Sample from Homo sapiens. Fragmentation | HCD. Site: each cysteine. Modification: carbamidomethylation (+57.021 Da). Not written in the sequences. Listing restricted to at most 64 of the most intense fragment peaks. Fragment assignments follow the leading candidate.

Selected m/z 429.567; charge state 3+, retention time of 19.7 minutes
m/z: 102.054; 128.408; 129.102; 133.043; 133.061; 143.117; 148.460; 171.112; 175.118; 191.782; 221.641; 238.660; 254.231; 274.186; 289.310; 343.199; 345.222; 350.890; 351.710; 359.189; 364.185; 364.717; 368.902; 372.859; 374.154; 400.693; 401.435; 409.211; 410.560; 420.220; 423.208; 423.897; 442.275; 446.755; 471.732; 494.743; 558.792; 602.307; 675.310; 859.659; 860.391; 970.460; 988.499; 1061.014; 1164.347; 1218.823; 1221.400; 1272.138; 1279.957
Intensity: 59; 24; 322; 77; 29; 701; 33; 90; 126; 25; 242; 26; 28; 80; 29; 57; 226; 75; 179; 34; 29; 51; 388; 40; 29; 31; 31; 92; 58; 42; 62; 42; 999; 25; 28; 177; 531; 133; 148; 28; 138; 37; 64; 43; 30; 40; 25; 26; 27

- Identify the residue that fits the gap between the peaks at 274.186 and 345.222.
  The peaks are 71.036 apart, matching alanine (A) with residue mass 71.037.

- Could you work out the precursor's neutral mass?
  That works out to 1285.679 Da: (m/z − 1.00728) × 3.

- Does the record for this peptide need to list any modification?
  No.

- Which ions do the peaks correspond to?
  102.05 immonium E | 133.04 immonium C(cam) | 143.12 a2 | 171.11 b2 | 175.12 y1 | 221.64 y4++ | 274.19 y2 | 343.20 b6++ | 345.22 y3 | 410.56 y10+++ | 423.21 b7++ | 423.90 precursor-NH3+++ | 442.28 y4 | 471.73 b8++ | 494.74 y8++ | 558.79 y9++ | 602.31 y5 | 860.39 y7 | 970.46 y8-H2O | 988.50 y8

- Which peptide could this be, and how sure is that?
    GLKKEECPAVR, 0.99